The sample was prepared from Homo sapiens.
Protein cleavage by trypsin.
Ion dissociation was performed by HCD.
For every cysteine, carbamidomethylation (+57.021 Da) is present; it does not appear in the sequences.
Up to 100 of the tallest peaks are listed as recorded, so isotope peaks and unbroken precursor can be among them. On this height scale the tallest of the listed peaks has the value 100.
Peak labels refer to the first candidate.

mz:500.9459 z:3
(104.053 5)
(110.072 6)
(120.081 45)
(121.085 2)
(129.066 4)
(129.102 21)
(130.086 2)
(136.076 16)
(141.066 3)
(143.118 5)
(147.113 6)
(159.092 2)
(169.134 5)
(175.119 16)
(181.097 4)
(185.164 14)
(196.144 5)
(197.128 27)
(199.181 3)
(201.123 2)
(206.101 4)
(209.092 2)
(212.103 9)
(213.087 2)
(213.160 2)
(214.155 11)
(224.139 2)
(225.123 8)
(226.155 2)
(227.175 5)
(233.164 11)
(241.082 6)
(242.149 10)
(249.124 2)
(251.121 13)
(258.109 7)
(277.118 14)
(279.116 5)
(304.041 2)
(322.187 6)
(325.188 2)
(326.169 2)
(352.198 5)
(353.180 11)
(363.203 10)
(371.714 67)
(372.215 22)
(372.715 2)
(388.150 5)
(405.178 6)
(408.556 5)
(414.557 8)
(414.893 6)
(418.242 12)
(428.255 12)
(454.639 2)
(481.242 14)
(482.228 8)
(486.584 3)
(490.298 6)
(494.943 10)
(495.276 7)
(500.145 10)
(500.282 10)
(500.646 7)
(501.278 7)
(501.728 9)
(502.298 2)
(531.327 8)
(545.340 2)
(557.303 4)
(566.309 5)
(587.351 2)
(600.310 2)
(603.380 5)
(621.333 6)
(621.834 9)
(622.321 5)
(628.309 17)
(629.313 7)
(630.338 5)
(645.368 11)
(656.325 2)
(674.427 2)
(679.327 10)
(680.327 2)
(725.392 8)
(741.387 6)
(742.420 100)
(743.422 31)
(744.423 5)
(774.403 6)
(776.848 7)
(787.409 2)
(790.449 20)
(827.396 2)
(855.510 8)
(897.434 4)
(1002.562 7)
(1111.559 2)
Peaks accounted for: 175.119 is y1, 418.242 is y3, 531.327 is y4, 645.368 is y5, 742.420 is y6, 371.714 is y6++, 855.510 is y7, 428.255 is y7++, 1002.562 is y8, 566.309 is y9++, 630.338 is y10++, 242.149 is b2, 725.392 is y6-NH3, 363.203 is y6-NH3++, 557.303 is y9-H2O++, 621.333 is y10-H2O++, 621.834 is y10-NH3++, 224.139 is b2-H2O, 225.123 is b2-NH3, 352.198 is b3-H2O, 353.180 is b3-NH3, 481.242 is b4-H2O, 482.228 is b4-NH3, 628.309 is b5-H2O, 741.387 is b6-H2O, 214.155 is a2, 494.943 is prec-H2O+++, 212.103 is internal-PN, 249.124 is internal-EF-CO, 258.109 is internal-QE, 277.118 is internal-EF, 325.188 is internal-IPN, 405.178 is internal-QEF, 120.081 is imm F, 121.085 is imm F isotope, 372.215 is y6++ isotope, 372.715 is y6++ 2nd isotope, 495.276 is prec-H2O+++ isotope, 629.313 is b5-H2O isotope, 743.422 is y6 isotope, 744.423 is y6 2nd isotope
Proposed sequence: QLQEFIPNIKDR (prob. 99%)
Precursor error: +4.2 ppm
Intensity explained: 61%
Backbone bonds with an ion: 9 of 11
From protein: Transcription termination factor 1 (TTF1, Q15361)
Residues: 497-508
Species: Homo sapiens